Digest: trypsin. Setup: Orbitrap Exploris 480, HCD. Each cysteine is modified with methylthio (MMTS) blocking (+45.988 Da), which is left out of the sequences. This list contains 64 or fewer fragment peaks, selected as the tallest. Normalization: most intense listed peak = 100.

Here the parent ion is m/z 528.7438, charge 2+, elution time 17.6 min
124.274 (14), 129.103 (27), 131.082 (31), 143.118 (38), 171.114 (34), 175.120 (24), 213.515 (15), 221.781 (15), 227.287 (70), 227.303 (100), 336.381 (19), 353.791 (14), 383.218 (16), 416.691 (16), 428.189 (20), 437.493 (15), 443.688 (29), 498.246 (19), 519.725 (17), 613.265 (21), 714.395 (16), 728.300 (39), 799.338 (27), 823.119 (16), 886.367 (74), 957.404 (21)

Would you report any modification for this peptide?
Negative.

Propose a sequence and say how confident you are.
VASADDDAHR - highly likely

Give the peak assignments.
886.367  y8
728.300  y6
143.118  a2
171.114  b2
443.688  y8(2+)
799.338  y7
175.120  y1
957.404  y9
498.246  y4
383.218  y3